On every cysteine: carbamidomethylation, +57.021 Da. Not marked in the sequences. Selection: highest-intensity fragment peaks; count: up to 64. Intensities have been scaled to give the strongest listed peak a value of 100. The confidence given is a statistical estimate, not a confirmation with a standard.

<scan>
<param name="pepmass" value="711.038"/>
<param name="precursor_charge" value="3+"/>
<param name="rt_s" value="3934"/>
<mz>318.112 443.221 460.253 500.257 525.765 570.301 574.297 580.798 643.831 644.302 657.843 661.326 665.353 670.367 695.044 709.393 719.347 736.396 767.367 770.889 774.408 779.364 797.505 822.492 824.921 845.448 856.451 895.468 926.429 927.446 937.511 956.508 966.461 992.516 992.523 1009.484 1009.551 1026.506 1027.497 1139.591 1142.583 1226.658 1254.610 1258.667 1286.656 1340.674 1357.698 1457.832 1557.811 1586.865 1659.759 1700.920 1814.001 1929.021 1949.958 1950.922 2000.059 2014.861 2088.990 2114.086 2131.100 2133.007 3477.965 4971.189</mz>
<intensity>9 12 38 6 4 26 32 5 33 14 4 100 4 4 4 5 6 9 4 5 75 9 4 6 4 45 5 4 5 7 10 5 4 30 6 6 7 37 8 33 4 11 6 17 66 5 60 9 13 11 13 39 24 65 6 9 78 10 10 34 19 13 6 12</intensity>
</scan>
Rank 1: MADINERPVIFALSNPTSR
Reliability: 50%
Other contenders: MADLNERPVIFALSNPTSR, 50%
These differ only by I and L, which have the same mass.
Fragment ions for the leading candidate:
318.112  b3
443.221  y4-17
460.253  y4
570.301  b10^2
574.297  y5
643.831  b11^2
644.302  y6-17
661.326  y6
770.889  b14-17^2
774.408  y7
845.448  y8
927.446  b8
956.508  y17-17^2
992.516  y9
1009.484  b9-17
1026.506  b9
1139.591  b10
1258.667  a11
1286.656  b11
1340.674  b12-17
1357.698  b12
1457.832  y13
1557.811  b14
1586.865  y14
1700.920  y15
1814.001  y16
1929.021  y17
2000.059  y18
2131.100  p

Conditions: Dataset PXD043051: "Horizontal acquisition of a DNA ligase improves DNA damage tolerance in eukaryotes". The sample material stems from Adineta vaga. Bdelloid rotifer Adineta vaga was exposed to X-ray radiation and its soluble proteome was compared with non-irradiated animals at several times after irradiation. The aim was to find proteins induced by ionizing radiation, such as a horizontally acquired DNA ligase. Experimental condition: material: whole animal soluble protein extract. The peptides come from proteins digested with trypsin. Spectra were acquired on timsTOF Pro.